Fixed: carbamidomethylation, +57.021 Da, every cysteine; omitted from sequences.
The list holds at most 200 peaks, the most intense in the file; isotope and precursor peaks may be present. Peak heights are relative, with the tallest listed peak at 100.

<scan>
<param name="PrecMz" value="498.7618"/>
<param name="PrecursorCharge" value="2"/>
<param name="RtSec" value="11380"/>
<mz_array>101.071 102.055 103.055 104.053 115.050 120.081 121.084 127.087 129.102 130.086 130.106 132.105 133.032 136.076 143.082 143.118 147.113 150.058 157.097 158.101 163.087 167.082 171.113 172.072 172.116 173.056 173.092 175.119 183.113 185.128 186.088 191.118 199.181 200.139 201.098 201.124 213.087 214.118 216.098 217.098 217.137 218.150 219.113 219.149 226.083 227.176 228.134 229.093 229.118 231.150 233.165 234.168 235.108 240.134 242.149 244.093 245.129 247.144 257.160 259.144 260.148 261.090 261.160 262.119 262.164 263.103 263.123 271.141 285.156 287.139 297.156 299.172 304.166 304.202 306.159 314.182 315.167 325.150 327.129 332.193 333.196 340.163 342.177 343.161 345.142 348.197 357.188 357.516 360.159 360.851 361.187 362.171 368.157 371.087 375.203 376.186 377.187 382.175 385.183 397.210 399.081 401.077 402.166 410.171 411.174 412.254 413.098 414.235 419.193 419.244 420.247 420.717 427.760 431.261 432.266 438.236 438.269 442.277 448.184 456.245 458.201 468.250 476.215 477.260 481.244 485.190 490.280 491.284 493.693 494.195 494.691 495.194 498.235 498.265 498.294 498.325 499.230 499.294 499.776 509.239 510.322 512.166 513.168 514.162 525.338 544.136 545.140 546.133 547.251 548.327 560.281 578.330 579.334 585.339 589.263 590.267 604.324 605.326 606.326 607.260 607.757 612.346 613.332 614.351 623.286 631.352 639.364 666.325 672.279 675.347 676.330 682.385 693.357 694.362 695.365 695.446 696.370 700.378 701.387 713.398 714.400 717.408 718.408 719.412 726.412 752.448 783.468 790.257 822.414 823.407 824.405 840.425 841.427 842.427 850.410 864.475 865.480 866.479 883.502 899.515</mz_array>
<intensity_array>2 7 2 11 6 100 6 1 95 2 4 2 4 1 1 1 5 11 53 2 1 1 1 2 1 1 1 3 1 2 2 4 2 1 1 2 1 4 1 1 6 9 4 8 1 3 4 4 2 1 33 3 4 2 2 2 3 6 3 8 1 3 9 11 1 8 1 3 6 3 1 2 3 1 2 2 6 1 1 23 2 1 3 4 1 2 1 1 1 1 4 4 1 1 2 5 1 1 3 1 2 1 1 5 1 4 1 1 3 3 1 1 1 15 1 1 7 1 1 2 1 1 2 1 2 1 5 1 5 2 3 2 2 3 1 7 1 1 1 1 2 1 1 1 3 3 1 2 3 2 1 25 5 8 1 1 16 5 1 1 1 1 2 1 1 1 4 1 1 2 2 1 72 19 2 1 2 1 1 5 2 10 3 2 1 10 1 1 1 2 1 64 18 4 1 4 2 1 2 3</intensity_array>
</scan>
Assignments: 147.113 -> y1 +K | 218.150 -> y2 +A | 332.193 -> y3 +N | 431.261 -> y4 +V | 578.330 -> y5 +F | 693.357 -> y6 +D | 840.425 -> y7 +F | 420.717 -> y7++ | 157.097 -> b1 +(carb)-L | 304.166 -> b2 +F | 419.193 -> b3 +D | 850.410 -> b7 | 130.086 -> y1-NH3 | 200.139 -> y2-H2O | 201.124 -> y2-NH3 | 314.182 -> y3-H2O | 315.167 -> y3-NH3 | 414.235 -> y4-NH3 | 675.347 -> y6-H2O | 676.330 -> y6-NH3 | 822.414 -> y7-H2O | 129.102 -> a1 | 186.088 -> int(NA) | 214.118 -> int(VN) | 219.149 -> int(FV-CO) | 235.108 -> int(FD-CO) | 247.144 -> int(FV) | 263.103 -> int(FD) | 285.156 -> int(VNA) | 361.187 -> int(FVN) | 362.171 -> int(DFV) | 410.171 -> int(FDF) | 476.215 -> int(DFVN) | 509.239 -> int(FDFV) | 120.081 -> F immonium | 121.084 -> F immonium iso1 | 130.106 -> a1 iso1 | 158.101 -> b1 iso1 | 333.196 -> y3 iso1 | 411.174 -> int(FDF) iso1 | 432.266 -> y4 iso1 | 579.334 -> y5 iso1 | 694.362 -> y6 iso1 | 695.365 -> y6 iso2 | 696.370 -> y6 iso3 | 841.427 -> y7 iso1 | 842.427 -> y7 iso2
Peptide call: (carb)-LFDFVNAK
Estimated confidence: 99%
Modified residues: carbamylation on the N-terminus; Formula: C47H69N11O13; Intensity explained: 61%; Cleavages seen: 7 of 7; Protein match: FACT complex subunit SSRP1 (SSRP1, Q08945); Organism: Homo sapiens

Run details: The sample analysed here came from Homo sapiens. Proteins were digested with trypsin. Fragmentation was done with HCD.